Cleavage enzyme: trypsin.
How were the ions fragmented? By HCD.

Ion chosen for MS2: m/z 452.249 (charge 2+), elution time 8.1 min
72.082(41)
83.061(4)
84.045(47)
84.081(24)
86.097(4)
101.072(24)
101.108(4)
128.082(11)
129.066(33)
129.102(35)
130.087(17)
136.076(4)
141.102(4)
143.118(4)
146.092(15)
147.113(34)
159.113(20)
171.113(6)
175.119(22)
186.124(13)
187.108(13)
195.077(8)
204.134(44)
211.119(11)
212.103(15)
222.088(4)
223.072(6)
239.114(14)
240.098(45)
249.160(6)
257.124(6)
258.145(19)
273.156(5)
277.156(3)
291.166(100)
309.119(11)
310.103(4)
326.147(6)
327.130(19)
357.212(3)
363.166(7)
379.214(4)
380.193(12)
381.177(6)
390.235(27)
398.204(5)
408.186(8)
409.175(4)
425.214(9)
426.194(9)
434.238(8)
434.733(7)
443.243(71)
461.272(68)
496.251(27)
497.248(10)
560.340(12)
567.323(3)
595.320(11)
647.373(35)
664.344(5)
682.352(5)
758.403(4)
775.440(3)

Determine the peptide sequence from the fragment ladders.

From precursor m/z 452.249 and charge 2+, the neutral mass comes to 902.483 Da.

For the y series, read from the C-terminus and start from water plus a proton (19.018):
y1 147.113: +128.095 = K
y2 204.134: +57.021 = G
y3 291.166: +87.032 = S
y4 390.235: +99.069 = V
y5 461.272: +71.037 = A
y6 560.340: +99.068 = V
y7 647.373: +87.033 = S
The last y ion falls 256.12 short of MH+, which corresponds to possibly Q + Q

Sequence with mass gaps: (256.12 Da)SVAVSGK.

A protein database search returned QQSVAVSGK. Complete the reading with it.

256.12 = QQ (calculated 256.117)
Whole peptide: calculated 902.482 Da, measured 902.483.

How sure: confident, 99%
What each peak is: imm(V) 72.082, imm(Q-NH3) 84.045, imm(K-NH3) 84.081, a1 101.072, imm(K) 101.108, y1-H2O 129.102, y1-NH3 130.087, internal VA-CO 143.118, y1 147.113, internal VA 171.113, y2-H2O 186.124, y2-NH3 187.108, y2 204.134, b2-H2O 239.114, b2-NH3 240.098, b2 257.124, internal SVA 258.145, y3-H2O 273.156, y3 291.166, b3-H2O 326.147, b3-NH3 327.130, internal SVAV 357.212, y8-H2O 2+ 379.214, y4 390.235, b4-H2O 425.214, b4-NH3 426.194, p-H2O 2+ 443.243, y5 461.272, b5-H2O 496.251, y6 560.340, b6-H2O 595.320, y7 647.373, b7-H2O 682.352, y8-NH3 758.403